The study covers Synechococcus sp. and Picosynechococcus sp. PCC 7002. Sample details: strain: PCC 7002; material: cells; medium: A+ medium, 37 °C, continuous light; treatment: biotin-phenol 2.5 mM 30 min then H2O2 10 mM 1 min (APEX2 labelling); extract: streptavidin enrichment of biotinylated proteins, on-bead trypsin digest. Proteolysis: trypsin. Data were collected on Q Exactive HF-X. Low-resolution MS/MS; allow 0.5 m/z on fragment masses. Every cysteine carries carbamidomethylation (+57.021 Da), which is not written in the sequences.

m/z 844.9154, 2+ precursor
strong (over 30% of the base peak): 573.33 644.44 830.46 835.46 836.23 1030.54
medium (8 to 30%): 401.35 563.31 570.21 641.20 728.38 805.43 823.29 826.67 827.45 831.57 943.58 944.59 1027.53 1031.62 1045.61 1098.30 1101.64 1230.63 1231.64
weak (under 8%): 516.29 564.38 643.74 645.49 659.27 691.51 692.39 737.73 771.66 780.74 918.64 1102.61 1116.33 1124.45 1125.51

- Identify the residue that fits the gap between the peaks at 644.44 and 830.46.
  For a gap of 186.02, the match is tryptophan (W), with residue mass 186.08.

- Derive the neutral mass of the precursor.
  1687.816 Da, which is the difference m/z − 1.00728 multiplied by 2.

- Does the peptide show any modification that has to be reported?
  Negative.

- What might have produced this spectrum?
  AGTGGDEASIWAGDLLR
Probability correct: 99%
Competing matches: none

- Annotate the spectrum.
  y3 at 401.35 | y4 at 516.29 | b7-H2O at 570.21 | y5 at 573.33 | b8-H2O at 641.20 | y6 at 644.44 | y6 13C at 645.49 | b8 at 659.27 | b9-H2O at 728.38 | y7 at 830.46 | y7 13C at 831.57 | precursor-H2O(2+) at 836.23 | y8 at 943.58 | y8 13C at 944.59 | b11-H2O at 1027.53 | y9 at 1030.54 | y9 13C at 1031.62 | b11 at 1045.61 | y10 at 1101.64 | y10 13C at 1102.61 | y11 at 1230.63 | y11 13C at 1231.64

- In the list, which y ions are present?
  y3, y4, y5, y6, y7, y8, y9, y10 and y11.

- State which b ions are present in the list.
  b8 and b11.

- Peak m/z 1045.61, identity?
  mz=1045.61; ion=b11; description=the first 11 residues (AGTGGDEASIW), charge 1+

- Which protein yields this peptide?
  Peptide chain release factor 1 (prfA, B1XJH8, Picosynechococcus sp.), residues 122 to 138.